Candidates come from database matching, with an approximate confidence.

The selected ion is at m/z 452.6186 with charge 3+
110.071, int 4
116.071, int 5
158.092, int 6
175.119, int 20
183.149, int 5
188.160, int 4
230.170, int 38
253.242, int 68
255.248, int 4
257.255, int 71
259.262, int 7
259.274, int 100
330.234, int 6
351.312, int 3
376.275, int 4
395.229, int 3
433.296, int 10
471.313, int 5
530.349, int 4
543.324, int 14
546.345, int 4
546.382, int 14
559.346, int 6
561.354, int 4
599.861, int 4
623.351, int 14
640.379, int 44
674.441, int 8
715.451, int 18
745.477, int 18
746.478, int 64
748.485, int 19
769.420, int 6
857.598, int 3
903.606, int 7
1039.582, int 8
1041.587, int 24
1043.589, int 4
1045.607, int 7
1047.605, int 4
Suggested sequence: [+229.1629]-K[+229.1629]EPPISAR, near certain, 99%
Chemical formula: C55[13C]8H108N14[15N]2O16
Theoretical neutral mass: 1354.8338 Da
Precursor error: +0.1 ppm
From protein: PID domain-containing protein (MGAL_10B082430, A0A8B6CF89)
Location: 270-277
Protein's organism: Mytilus galloprovincialis
Precursor neutral mass: 1354.834 Da
Residues whose order the peaks leave open: P4-A7
Interpreted peaks: y1 = 175.119; y5 = 543.324; y6 = 640.379; y7 = 769.420; y1-NH3 = 158.092; y6-NH3 = 623.351; tag ion = 230.170

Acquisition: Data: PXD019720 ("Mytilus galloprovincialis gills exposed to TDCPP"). Organism(s): Mytilus galloprovincialis. Sample conditions: run type: fraction series; material: gills; mixed conditions: control, solvent control (acetone) and TDCPP 10 µg/L at 7 and 28 days; extract: high pH reversed-phase peptide fraction; fraction: fraction 5. Enzymatic digestion was performed using trypsin. Spectrometer: LTQ Orbitrap Elite.